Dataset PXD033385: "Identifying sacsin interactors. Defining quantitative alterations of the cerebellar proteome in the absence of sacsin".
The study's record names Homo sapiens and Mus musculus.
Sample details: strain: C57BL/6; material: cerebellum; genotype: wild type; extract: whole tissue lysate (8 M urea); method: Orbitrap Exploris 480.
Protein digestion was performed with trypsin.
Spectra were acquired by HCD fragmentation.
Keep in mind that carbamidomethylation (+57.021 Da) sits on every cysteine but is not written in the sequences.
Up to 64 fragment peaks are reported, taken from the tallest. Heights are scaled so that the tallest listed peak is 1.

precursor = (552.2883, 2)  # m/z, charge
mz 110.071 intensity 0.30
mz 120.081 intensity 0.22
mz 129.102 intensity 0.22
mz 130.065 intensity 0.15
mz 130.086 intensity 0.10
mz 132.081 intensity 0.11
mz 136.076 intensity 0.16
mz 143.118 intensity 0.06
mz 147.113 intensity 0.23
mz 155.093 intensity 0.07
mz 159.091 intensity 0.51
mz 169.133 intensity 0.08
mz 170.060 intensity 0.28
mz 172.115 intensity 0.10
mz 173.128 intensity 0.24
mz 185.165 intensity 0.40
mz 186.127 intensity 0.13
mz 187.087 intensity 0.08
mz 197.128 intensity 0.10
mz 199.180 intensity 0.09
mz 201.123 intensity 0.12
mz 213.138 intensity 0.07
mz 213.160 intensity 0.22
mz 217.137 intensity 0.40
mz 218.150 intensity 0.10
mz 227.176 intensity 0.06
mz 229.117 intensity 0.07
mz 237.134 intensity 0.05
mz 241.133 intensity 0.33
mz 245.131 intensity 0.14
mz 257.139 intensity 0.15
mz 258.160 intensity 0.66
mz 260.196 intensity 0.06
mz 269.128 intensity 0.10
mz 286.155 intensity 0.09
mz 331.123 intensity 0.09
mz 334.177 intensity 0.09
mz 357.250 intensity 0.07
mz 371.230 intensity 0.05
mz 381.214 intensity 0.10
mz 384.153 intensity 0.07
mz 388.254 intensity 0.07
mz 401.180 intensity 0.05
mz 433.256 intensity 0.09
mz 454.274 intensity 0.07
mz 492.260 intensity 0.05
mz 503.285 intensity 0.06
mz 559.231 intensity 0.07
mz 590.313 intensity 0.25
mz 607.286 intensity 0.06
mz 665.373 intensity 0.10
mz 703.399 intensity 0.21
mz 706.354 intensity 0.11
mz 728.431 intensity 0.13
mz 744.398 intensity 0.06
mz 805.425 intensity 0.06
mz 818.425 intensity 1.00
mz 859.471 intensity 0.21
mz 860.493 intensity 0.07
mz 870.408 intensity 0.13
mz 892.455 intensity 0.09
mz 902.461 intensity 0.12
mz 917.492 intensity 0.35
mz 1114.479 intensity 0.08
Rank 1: WVDISDQLK
How sure: 99%
Modifications: none | Chemical formula: C50H78N12O16 | Calculated mass: 1102.5659 Da | Explained intensity: 39% | Bonds covered: 8 of 8 | Species: Mus musculus | Observed mass: 1102.562 Da
Ion assignments: y1-H2O (129.102), y1-NH3 (130.086), y1 (147.113), imm(W) (159.091), a2 (258.160), y2 (260.196), b2 (286.155), internal SDQ (331.123), y3-NH3 (371.230), y3 (388.254), b3 (401.180), y4 (503.285), y5 (590.313), y6 (703.399), y7 (818.425), y8 (917.492)